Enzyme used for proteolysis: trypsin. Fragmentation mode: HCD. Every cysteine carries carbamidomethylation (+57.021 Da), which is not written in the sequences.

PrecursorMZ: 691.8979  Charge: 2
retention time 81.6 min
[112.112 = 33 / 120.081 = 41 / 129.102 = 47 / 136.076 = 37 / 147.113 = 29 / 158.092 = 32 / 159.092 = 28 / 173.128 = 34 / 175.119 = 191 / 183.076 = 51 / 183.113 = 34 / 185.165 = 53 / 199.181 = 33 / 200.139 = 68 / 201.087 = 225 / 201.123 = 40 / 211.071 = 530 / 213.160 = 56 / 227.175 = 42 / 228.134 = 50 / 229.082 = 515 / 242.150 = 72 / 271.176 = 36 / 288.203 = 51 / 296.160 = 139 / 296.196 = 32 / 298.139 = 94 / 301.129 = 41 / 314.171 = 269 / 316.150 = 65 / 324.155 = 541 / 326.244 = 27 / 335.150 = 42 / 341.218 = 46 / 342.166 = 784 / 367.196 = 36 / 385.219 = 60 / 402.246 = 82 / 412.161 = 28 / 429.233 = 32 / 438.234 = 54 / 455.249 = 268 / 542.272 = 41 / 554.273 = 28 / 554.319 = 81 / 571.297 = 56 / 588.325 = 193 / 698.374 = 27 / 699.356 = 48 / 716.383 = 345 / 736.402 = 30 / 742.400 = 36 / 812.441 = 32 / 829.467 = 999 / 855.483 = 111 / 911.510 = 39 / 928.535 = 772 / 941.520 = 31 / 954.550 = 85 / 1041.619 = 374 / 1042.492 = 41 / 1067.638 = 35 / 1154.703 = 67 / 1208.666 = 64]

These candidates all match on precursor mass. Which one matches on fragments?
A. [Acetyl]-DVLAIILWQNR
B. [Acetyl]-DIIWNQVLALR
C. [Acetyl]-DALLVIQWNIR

(C)

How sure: 0.99
Explained peaks:
829.467,y(6)
342.166,b(3)
928.535,y(7)
324.155,b(3)-H2O
211.071,b(2)-H2O
229.082,b(2)
1041.619,y(8)
716.383,y(5)
314.171,a(3)
455.249,b(4)
201.087,a(2)
588.325,y(4)
175.119,y(1)
402.246,y(3)
554.319,b(5)
242.150,IQ internal
200.139,NI-CO internal
1154.703,y(9)
1208.666,b(10)
385.219,y(3)-NH3
213.160,LV internal
571.297,y(4)-NH3
185.165,LV-CO internal
288.203,y(2)
228.134,NI internal
699.356,y(5)-NH3
341.218,VIQ internal
227.175,LL internal
542.272,IQWN internal
301.129,WN internal
911.510,y(7)-NH3
271.176,y(2)-NH3
199.181,LL-CO internal
158.092,y(1)-NH3
812.441,y(6)-NH3
159.092,immonium W
326.244,LLV internal